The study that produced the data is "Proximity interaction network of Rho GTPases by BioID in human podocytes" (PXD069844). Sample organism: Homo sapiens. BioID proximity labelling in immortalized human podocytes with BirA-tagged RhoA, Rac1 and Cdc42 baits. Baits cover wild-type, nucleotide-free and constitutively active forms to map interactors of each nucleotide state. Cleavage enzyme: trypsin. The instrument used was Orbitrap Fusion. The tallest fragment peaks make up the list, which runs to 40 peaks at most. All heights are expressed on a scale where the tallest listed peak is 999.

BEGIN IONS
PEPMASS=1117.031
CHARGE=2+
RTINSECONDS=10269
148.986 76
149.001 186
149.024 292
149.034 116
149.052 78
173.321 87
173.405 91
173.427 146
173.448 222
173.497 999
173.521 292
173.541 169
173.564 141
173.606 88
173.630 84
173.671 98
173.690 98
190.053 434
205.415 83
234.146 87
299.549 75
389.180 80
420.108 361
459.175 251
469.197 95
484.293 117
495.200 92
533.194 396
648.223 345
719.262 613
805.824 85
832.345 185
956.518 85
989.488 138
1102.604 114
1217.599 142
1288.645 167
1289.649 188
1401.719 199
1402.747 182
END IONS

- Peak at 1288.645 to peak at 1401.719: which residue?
  The gap comes to 113.074. The residue that fits is leucine or isoleucine (L/I), residue mass 113.084.

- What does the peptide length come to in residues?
  Residues: 20.

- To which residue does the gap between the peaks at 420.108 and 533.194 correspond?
  Delta = 113.086; match: leucine or isoleucine (L/I) (residue mass 113.084).

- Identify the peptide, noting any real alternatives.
  [+42.0106]-M[+15.9949]DDLDALLADLESTTSHISK [99%]

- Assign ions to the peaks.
  190.053 is b1, 234.146 is y2, 420.108 is b3, 459.175 is internal DDLD, 469.197 is b4-64, 484.293 is y4, 533.194 is b4, 648.223 is b5, 719.262 is b6, 832.345 is b7, 989.488 is y9, 1217.599 is y11, 1288.645 is y12, 1289.649 is y12 isotope, 1401.719 is y13

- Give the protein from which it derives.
  Paxillin (PXN, P49023), residues 1 to 20.

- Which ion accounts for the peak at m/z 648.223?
  Peak m/z 648.223 -> b5: the first 5 residues (MDDLD), charge 1+.

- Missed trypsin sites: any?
  No, none.